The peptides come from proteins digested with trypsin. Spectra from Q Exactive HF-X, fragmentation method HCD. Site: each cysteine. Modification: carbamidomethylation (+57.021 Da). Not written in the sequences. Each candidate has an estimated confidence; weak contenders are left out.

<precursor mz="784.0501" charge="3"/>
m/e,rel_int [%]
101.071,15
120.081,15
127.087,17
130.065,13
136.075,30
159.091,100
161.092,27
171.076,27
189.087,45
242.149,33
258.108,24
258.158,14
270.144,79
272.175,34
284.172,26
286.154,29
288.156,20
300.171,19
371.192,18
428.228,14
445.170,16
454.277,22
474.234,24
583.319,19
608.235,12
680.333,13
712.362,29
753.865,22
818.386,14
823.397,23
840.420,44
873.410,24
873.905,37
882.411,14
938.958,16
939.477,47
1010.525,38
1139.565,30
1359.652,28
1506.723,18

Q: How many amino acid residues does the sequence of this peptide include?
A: Its length is 19 residues.

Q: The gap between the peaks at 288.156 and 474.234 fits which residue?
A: The difference is 186.078, which corresponds to tryptophan (W), residue mass 186.079.

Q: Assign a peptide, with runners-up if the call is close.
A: TSVWLQEFGYEAVQEEK(+42.01)HK (firm)

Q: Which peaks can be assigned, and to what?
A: imm(Q) at 101.071, imm(F) at 120.081, imm(Y) at 136.075, imm(W) at 159.091, a2 at 161.092, b2-H2O at 171.076, b2 at 189.087, internal-LQ at 242.149, internal-QE at 258.108, internal-VW-CO at 258.158, b3-H2O at 270.144, internal-WL-CO at 272.175, y2 at 284.172, internal-VW at 286.154, b3 at 288.156, internal-WL at 300.171, internal-LQE at 371.192, internal-WLQ at 428.228, y3 at 454.277, b4 at 474.234, y4 at 583.319, y11^2 at 680.333, y5 at 712.362, y12^2 at 753.865, y13^2 at 818.386, y6-NH3 at 823.397, y6 at 840.420, y14-H2O^2 at 873.410, y14-NH3^2 at 873.905, y14^2 at 882.411, y15^2 at 938.958, y8 at 1010.525, y9 at 1139.565, y11 at 1359.652, y12 at 1506.723

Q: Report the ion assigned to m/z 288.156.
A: For m/z 288.156, the assignment is b3: the first 3 residues (TSV), charge 1+.

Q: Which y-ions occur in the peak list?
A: y2, y3, y4, y5, y6, y8, y9, y11, y12, y13, y14 and y15.

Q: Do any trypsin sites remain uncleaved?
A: Count: 0.

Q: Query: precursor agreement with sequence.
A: Taking 784.0499 as the calculated m/z, the error equals +0.3 ppm.